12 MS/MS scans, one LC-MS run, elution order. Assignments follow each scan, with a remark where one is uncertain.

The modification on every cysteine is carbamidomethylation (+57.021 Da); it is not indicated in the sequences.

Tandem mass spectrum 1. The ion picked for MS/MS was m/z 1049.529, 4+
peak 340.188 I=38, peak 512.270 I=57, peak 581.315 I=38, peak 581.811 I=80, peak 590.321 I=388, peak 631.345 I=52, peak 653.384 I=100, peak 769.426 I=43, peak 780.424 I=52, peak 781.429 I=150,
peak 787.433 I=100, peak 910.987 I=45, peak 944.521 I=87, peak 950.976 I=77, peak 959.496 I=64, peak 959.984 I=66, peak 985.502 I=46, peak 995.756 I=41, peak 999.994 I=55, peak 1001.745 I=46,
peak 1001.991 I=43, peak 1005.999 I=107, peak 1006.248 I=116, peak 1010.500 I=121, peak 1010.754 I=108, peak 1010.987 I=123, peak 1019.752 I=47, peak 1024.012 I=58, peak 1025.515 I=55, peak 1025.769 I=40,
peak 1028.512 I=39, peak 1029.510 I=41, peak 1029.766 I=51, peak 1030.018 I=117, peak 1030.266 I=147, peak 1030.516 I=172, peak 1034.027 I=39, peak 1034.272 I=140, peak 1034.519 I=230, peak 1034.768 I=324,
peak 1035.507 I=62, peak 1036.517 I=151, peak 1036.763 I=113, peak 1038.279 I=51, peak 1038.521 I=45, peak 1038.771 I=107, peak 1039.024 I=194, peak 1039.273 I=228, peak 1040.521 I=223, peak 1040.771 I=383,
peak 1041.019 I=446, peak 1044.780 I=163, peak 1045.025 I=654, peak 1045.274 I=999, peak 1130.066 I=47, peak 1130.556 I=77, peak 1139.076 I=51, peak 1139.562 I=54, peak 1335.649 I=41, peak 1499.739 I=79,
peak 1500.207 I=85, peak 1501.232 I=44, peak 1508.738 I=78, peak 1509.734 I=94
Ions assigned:
653.384	y5
590.321	y10^2
1139.076	y21^2
780.424	b13^2
959.496	b17^2
581.315	y10-H2O^2
581.811	y10-NH3^2
1130.066	y21-H2O^2
1130.556	y21-NH3^2
950.976	b17-NH3^2
1499.739	b28-NH3^2
1044.780	parent-H2O^4
1045.025	parent-NH3^4
1045.274	parent-NH3^4+i
ID: RPFRPRPPQQPTTEGGDGETKPSQGPTDGSRPEPQRPR via the M+1 peak
Posterior probability: 0.50
Next best: none found
Observed mass: 4194.087 Da (M+1 peak)

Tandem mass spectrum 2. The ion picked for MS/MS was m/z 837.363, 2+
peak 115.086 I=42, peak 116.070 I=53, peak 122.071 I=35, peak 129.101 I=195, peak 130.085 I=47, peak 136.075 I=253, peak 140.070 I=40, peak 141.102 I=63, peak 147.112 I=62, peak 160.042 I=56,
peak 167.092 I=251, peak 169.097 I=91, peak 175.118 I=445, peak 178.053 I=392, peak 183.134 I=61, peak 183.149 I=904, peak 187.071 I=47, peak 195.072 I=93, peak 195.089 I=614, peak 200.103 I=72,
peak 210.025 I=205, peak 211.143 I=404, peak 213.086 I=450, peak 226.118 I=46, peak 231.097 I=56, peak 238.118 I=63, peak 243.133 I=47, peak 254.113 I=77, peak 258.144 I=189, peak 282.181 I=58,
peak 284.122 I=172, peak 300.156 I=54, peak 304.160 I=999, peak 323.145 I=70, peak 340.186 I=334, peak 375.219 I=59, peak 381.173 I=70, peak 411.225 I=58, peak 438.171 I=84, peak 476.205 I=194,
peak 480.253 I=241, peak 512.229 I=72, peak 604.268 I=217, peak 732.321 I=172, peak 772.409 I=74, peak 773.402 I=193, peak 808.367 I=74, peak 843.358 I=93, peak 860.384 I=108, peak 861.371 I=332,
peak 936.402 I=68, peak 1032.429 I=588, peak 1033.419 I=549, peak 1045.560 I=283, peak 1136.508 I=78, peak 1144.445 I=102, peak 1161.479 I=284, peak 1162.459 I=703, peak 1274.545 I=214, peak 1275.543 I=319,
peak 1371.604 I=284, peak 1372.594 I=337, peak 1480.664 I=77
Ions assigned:
175.118	y1 +R
304.160	y2 +E
476.205	y4 +GD
604.268	y5 +Q
732.321	y6 +Q
861.371	y7 +Q[Deamidated]
1033.419	y9 +GD
1162.459	y10 +E
1275.543	y11 +L
1372.594	y12 +P
231.097	b2 +ET
843.358	y7-H2O
1144.445	y10-H2O
213.086	b2-H2O
284.122	b3-H2O
381.173	b4-H2O
141.102	AP-CO internal
169.097	AP internal
183.149	PL-CO internal
187.071	EG internal
211.143	PL internal
243.133	LE internal
282.181	APL internal
300.156	LEG internal
340.186	PLE internal
411.225	APLE internal
ID: ETAPLEGDQ[Deamidated]QQGDER
Posterior probability: 0.90
Next best: none found
Cleavages seen: 11 of 14
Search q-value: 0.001
Protein's organism: Mus musculus
Observed mass: 1672.711 Da

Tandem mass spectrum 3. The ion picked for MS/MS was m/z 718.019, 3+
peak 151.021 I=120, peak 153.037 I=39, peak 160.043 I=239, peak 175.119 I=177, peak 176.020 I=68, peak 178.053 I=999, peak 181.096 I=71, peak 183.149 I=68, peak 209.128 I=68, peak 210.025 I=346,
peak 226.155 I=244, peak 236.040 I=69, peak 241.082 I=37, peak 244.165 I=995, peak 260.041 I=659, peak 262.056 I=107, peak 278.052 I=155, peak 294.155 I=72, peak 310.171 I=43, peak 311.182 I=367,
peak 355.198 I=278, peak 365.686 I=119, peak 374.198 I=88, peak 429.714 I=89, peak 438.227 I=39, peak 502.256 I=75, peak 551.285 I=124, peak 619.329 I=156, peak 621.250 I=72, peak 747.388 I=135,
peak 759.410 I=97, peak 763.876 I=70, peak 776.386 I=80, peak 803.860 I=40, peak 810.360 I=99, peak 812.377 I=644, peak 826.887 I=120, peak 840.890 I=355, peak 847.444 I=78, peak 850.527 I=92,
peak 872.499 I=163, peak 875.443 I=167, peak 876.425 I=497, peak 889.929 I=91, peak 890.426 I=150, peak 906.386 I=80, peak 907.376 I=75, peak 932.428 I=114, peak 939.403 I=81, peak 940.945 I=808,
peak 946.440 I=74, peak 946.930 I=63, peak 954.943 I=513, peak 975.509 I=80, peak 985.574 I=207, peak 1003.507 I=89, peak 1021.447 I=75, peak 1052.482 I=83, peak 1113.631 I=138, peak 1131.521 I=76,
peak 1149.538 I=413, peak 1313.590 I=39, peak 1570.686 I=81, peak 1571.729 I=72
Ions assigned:
244.165	y2 +PK
810.360	y8
939.403	y9 +E
1052.482	y10 +I
1149.538	y11 +P
311.182	b3 +GPR
619.329	b6 +PPN
310.171	b6^2
747.388	b7 +Q
374.198	b7^2
875.443	b8 +Q
438.227	b8^2
1003.507	b9 +Q
502.256	b9^2
812.377	b15^2
840.890	b16^2 +G
890.426	b17^2 +V
954.943	b18^2 +E
226.155	y2-H2O
355.198	y3-H2O
1131.521	y11-H2O
294.155	b3-NH3
365.686	b7-NH3^2
429.714	b8-NH3^2
803.860	b15-NH3^2
975.509	a9
621.250	PIEGSD[Cation:Na] internal
ID: GPRPPNQQQPIEGSDGVEPK + a sodium ion in place of a proton (+21.982 Da) (site open)
Posterior probability: 0.85
Next best: none found
Protein's organism: Mus musculus
Observed mass: 2151.035 Da

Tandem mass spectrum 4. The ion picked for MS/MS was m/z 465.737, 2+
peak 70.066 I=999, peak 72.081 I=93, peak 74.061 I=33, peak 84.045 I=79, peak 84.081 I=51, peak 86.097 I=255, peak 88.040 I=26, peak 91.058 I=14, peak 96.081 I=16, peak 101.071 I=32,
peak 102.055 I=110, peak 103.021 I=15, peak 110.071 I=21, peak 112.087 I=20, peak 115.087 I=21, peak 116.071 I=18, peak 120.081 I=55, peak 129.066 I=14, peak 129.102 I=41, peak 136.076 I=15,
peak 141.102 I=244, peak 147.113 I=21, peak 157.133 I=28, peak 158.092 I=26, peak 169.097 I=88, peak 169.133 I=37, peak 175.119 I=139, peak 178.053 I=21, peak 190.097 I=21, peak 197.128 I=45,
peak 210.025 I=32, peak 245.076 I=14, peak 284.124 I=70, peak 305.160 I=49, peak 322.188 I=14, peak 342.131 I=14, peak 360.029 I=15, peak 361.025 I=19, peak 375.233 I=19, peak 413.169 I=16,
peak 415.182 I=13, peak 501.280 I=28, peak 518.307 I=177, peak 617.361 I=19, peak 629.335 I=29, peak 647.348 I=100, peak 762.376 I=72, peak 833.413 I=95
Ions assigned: no ion series assigned
ID: no confident match
Observed mass: 929.459 Da

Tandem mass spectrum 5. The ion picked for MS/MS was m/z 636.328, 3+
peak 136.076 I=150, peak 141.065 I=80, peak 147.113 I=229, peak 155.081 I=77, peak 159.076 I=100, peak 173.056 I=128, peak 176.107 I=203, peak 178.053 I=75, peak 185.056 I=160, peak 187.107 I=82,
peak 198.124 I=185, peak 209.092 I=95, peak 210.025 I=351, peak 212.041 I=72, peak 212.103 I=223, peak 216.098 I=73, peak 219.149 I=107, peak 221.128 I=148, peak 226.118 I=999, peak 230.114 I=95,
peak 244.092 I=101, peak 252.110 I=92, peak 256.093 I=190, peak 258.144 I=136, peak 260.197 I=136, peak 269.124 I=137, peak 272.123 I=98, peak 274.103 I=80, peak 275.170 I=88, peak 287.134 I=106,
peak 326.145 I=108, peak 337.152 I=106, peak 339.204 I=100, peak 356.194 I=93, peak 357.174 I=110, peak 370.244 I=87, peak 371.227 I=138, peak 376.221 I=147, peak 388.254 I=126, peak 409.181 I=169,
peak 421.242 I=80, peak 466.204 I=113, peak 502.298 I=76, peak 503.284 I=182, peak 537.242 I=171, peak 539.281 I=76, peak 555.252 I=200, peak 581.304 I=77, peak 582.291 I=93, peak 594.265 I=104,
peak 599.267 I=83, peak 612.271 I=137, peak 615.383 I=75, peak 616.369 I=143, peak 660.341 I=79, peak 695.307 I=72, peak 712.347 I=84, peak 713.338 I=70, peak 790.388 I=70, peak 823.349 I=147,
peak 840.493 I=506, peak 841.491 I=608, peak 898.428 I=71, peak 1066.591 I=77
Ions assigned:
147.113	y1 +K
260.197	y2 +L
388.254	y3 +Q
503.284	y4 +N[Deamidated]
616.369	y5 +L
421.242	y7^2 +PQ
1066.591	y9 +PQ
159.076	b2 +AS
230.114	b3 +A
287.134	b4 +G
555.252	b8
612.271	b9 +G
370.244	y3-H2O
371.227	y3-NH3
141.065	b2-H2O
212.103	b3-H2O
269.124	b4-H2O
537.242	b8-H2O
594.265	b9-H2O
695.307	b10-H2O
216.098	SAG internal
226.118	AGP internal
326.145	PGGGG internal
339.204	PQL internal
357.174	QLN[Deamidated] internal
582.291	PQLN[Deamidated]Q internal
ID: ASAGPGGGGTQPQPQLN[Deamidated]QLK
Posterior probability: 0.80
Next best: ASAGPGGGGTQPQPQ[Deamidated]LNQLK (prob. 0.10)
The site of the modification is ambiguous.
Protein's organism: Mus musculus
Observed mass: 1905.962 Da

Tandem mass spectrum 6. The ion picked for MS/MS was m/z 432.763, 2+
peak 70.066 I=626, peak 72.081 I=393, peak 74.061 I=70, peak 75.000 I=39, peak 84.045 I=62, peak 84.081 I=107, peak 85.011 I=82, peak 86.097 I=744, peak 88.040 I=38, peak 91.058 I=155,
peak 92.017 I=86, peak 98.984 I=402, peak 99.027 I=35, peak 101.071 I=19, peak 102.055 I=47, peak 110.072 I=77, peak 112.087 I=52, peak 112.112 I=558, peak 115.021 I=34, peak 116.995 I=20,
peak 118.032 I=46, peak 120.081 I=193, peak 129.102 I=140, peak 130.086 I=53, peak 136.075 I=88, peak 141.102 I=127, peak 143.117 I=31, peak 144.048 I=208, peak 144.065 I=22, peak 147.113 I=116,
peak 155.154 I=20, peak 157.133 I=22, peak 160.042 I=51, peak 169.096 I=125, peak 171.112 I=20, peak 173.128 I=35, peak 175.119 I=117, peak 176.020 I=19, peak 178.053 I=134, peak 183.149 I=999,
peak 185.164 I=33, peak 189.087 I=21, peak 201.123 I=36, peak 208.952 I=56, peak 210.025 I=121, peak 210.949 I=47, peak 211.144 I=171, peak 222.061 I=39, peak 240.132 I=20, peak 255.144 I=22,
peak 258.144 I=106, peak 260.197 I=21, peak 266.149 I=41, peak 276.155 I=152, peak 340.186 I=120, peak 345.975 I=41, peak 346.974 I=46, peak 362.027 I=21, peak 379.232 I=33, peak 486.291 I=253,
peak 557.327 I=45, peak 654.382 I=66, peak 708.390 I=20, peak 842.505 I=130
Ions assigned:
147.113	y1 +K
260.197	y2 +I
486.291	y4 +PE
557.327	y5 +A
654.382	y6 +P
211.144	b2 +LP
379.232	b4 +PA
129.102	y1-H2O
130.086	y1-NH3
183.149	a2
266.149	PPA internal
340.186	PEI internal
70.066	imm. P
84.045	imm. E-H2O
84.081	imm. K-NH3
86.097	imm. L/I
102.055	imm. E
ID: LPPAPEIK
Posterior probability: 0.70
Next best: none found
Observed mass: 863.511 Da

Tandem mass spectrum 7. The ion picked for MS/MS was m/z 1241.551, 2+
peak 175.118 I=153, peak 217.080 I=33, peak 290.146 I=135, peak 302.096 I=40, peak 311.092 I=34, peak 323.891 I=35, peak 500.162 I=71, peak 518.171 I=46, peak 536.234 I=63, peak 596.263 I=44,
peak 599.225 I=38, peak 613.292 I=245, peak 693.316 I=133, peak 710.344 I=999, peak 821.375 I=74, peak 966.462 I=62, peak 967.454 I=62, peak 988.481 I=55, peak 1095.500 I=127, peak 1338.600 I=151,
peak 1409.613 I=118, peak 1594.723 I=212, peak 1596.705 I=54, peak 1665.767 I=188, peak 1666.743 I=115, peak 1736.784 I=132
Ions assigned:
175.118	y1 +R
290.146	y2 +D
613.292	y5 +PPE
710.344	y6 +P
966.462	y8 +QQ
1095.500	y9 +E
1338.600	y11 +GW
1594.723	y14 +GQA
1665.767	y15 +A
1736.784	y16 +A
217.080	b2 +SE
518.171	b5 +EGD
596.263	y5-NH3
693.316	y6-NH3
821.375	y7-NH3
500.162	b5-H2O
599.225	b6-H2O
302.096	EGD internal
536.234	PPPED internal
ID: SEEGDVQAAGQAGWEQQPPPEDR via the M+1 peak
Posterior probability: 0.99
Next best: none found
Cleavages seen: 12 of 22
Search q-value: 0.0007
Protein's organism: Mus musculus
Observed mass: 2481.087 Da (M+1 peak)

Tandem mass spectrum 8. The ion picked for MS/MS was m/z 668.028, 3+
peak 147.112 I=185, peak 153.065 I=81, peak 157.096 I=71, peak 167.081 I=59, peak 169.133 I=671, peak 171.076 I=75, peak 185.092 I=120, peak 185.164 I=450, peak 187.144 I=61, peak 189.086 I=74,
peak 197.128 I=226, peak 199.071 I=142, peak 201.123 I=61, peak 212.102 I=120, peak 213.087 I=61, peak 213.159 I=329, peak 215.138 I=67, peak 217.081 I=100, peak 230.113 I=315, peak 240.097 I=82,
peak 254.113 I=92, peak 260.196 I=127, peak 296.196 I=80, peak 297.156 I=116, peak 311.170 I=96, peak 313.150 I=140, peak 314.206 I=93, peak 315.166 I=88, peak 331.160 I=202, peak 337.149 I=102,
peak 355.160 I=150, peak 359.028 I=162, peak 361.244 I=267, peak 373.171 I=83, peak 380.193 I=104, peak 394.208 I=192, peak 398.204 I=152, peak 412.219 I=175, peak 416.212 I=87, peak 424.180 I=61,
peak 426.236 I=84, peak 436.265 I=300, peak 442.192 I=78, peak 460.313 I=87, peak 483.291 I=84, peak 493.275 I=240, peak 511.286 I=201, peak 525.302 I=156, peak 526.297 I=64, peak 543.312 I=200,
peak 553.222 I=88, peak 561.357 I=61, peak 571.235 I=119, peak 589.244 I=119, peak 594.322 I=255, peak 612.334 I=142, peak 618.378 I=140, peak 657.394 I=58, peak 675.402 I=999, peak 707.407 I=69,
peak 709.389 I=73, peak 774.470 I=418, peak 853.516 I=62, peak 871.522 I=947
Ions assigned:
147.112	y1 +K
260.196	y2 +I
361.244	y3 +T
460.313	y4 +V
561.357	y5 +T
618.378	y6 +G
675.402	y7 +G
774.470	y8 +V
871.522	y9 +P
436.265	y9^2
657.394	y7-H2O
853.516	y9-H2O
296.196	VTI-H2O internal
311.170	PVGG internal
313.150	TQT-H2O internal
314.206	VTI internal
315.166	VGGT internal
331.160	TQT internal
398.204	QTPA internal
412.219	PVGGT internal
511.286	PVGGTV internal
ID: VMTQTPASVSEPVGGTVTIK
Posterior probability: 0.90
Next best: none found
Cleavages seen: 9 of 19
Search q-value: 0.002
Observed mass: 2001.062 Da
Cleavage: one end was not made by the enzyme

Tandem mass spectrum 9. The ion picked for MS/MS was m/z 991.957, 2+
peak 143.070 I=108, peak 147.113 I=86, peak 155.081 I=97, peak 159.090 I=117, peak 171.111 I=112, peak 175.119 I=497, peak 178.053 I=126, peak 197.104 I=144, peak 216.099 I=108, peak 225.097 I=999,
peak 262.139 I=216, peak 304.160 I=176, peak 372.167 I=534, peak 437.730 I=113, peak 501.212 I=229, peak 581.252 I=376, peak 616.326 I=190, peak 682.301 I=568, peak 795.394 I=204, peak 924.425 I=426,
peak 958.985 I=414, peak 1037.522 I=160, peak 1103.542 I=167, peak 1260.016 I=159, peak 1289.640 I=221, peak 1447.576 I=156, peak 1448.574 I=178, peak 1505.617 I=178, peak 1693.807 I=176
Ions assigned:
147.113	y1 +K
262.139	y2 +D
581.252	y5 +GFD
682.301	y6 +T
795.394	y7 +L
924.425	y8 +E
1037.522	y9 +I
216.099	b3 +SAG
ID: SAGPTSQSETIELTGFDDK
Posterior probability: 0.90
Next best: none found
Cleavages seen: 8 of 18
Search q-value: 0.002
Protein's organism: Mus musculus
Observed mass: 1981.899 Da
Cleavage: one end was not made by the enzyme

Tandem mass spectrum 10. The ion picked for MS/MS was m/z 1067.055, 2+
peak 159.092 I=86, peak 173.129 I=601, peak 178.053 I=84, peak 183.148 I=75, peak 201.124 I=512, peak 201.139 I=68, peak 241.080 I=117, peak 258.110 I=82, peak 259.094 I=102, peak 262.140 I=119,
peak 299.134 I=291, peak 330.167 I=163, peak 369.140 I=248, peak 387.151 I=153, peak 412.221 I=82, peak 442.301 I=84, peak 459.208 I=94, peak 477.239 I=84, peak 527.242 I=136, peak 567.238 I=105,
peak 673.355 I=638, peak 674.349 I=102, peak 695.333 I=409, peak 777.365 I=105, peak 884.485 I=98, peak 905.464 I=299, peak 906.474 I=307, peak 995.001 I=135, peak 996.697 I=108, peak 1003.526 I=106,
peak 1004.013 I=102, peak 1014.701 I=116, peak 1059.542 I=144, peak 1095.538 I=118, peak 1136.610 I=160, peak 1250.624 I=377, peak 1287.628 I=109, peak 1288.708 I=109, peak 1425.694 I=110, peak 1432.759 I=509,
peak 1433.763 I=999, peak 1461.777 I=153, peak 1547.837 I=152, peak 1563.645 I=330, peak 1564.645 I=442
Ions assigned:
262.140	y2 +DK
673.355	y6
1433.763	y13
201.124	b2 +SI
330.167	b3 +E
459.208	b4 +E
1250.624	b11
674.349	b12^2 +P
173.129	a2
299.134	PSN internal
369.140	EEQ-H2O internal
387.151	EEQ internal
412.221	IPSN internal
ID: SIEEQLGTEIKPIPSNIDK + a sodium ion in place of a proton (+21.982 Da) (site open)
Posterior probability: 0.40
Next best: none found
Observed mass: 2132.095 Da

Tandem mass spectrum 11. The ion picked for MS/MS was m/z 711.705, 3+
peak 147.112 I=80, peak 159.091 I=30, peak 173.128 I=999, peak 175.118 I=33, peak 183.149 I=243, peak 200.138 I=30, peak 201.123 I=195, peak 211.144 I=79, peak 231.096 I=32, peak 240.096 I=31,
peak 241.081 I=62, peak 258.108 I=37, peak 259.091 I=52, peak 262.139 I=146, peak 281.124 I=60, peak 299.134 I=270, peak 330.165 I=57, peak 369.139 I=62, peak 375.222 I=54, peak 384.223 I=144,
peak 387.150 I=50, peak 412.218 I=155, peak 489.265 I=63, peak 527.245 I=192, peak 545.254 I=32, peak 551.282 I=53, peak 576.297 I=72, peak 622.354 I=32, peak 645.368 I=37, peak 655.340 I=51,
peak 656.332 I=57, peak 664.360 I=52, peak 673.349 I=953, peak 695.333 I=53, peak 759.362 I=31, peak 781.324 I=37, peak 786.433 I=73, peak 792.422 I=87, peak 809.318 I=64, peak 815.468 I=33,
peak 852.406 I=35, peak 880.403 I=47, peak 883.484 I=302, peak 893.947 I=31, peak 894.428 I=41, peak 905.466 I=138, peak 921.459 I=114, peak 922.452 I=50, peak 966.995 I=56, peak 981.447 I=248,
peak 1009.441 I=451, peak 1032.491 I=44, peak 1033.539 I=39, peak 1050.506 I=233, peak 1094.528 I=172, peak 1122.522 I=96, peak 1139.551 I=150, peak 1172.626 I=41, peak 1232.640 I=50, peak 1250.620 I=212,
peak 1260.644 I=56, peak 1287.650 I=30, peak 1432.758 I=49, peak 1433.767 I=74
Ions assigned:
147.112	y1 +K
262.139	y2 +D
375.222	y3 +I
489.265	y4 +N
576.297	y5 +S
673.349	y6 +P
786.433	y7 +I
883.484	y8 +P
1433.767	y13
966.995	y17^2
201.123	b2 +SI
330.165	b3 +E
1009.441	b9
1122.522	b10 +I
1250.620	b11 +K
655.340	y6-H2O
173.128	a2
981.447	a9
1094.528	a10
183.149	PI-CO internal
211.144	PI internal
231.096	EE-CO internal
240.096	EQ-H2O internal
241.081	EE-H2O internal
258.108	EQ internal
259.091	EE internal
281.124	PSN-H2O internal
299.134	PSN internal
369.139	EEQ-H2O internal
387.150	EEQ internal
412.218	IPSN internal
527.245	PSNID internal
622.354	PIPSNI internal
ID: SIEEQLGTEIKPIPSNIDK with a sodium ion in place of a proton (+21.982 Da); the site is not settled
Posterior probability: 0.90
Next best: none found
Protein's organism: Mus musculus
Observed mass: 2132.093 Da

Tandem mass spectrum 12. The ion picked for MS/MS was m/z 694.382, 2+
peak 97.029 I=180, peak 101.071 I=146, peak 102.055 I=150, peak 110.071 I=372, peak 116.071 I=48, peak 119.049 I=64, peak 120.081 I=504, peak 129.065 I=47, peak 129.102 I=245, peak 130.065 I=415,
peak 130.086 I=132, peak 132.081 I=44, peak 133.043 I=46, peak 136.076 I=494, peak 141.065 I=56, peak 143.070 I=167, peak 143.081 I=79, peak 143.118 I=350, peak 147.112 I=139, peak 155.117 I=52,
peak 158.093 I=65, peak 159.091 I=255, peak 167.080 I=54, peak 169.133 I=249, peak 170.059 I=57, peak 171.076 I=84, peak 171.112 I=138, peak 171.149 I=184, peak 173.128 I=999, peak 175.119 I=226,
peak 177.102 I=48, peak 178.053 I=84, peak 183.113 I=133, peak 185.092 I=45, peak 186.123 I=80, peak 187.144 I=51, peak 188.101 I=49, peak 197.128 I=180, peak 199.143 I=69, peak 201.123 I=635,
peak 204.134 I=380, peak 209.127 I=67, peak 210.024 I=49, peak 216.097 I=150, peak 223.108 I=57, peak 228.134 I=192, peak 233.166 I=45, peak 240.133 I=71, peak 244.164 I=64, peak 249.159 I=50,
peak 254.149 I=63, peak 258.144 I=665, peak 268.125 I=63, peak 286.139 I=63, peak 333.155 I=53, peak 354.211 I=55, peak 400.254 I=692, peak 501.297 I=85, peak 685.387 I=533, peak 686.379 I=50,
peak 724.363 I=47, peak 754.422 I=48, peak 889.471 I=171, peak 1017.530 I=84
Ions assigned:
147.112	y1 +K
204.134	y2 +G
400.254	y4 +PV
501.297	y5 +T
685.387	y7 +PS
889.471	y9 +GF
1017.530	y11 +GA
201.123	b2 +SL
258.144	b3 +G
129.102	y1-H2O
130.086	y1-NH3
186.123	y2-H2O
183.113	b2-H2O
240.133	b3-H2O
173.128	a2
101.071	GA-CO internal
129.065	GA internal
143.118	LG-CO internal
167.080	PS-H2O internal
169.133	PV-CO internal
171.112	LG internal
185.092	PS internal
197.128	PV internal
228.134	GLG internal
254.149	PVG internal
286.139	PST internal
333.155	GAGF internal
120.081	imm. F
ID: SLGLGAGFPSTPVGK
Posterior probability: 0.99
Next best: none found
Cleavages seen: 9 of 14
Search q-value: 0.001
Protein's organism: Mus musculus
Observed mass: 1386.749 Da
Cleavage: one end was not made by the enzyme

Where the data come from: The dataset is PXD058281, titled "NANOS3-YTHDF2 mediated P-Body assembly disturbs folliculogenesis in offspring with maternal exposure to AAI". Sample organism: Mus musculus. Recorded for this sample: extract: DDX6 immunoprecipitation. The peptides result from digestion with trypsin. Fragmentation by HCD; spectra measured on Q Exactive HF.